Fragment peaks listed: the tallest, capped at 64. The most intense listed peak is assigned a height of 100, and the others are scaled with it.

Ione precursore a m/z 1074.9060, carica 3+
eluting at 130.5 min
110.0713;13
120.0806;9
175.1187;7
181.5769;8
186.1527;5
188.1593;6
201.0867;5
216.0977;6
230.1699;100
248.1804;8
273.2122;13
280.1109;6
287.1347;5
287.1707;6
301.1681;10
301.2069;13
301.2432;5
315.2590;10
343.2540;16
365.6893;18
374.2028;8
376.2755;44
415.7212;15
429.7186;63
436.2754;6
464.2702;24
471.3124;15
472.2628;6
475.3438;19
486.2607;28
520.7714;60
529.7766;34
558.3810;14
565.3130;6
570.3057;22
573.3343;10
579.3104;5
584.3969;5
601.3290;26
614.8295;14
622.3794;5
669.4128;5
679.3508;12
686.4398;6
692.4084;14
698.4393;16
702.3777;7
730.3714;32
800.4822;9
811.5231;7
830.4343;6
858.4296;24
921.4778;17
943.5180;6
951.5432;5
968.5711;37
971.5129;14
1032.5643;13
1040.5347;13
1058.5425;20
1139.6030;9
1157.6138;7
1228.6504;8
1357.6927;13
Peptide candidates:
1. (+229.16)-LQLNIVEM(+15.99)K(+229.16)DENATLDGGDVLFTGR	90%
Mods: a TMT 6/10/11-plex tag on the N-terminus, oxidation on M8 and a TMT 6/10/11-plex tag on K9
Error: -1.4 ppm
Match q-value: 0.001
Source protein: N(G),N(G)-dimethylarginine dimethylaminohydrolase 1 (Ddah1, Q9CWS0)
Location: 112-136
Measured neutral mass: 3221.696 Da
Peak identities:
y1: 175.1187
y6: 692.4084
y9: 921.4778
b1: 343.2540
b2: 471.3124
b3: 584.3969
b4: 698.4393
b5: 811.5231
a1: 315.2590
Imm-F: 120.0806
tag ion: 230.1699
Likely interfering peptide: (+229.16)-AYHEQLSVAEITNAC(+57.02)FEPANQM(+15.99)VK(+229.16) (3+), giving y1 376.2755, b2 464.2702, y2 475.3438, b3 601.3290, y3 622.3794, b4 730.3714, b5 858.4296, b6 971.5129, y7 1032.5643, b7 1058.5425, b8 1157.6138, b9 1228.6504, b10 1357.6927

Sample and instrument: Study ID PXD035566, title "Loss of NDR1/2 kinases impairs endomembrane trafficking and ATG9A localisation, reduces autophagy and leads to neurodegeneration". Sample species: Mus musculus. Experimental condition: strain: C57BL/6J background; material: hippocampus; time: postnatal day 20; extract: total proteome (phospho-enrichment flow-through), high-pH reversed-phase fraction; tmt mix: 5 control and 5 Ndr1/2 double knockout hippocampi; fraction: high-pH fraction 4. Peptides were produced with trypsin as the protease. Recorded with HCD fragmentation (instrument: Orbitrap Eclipse).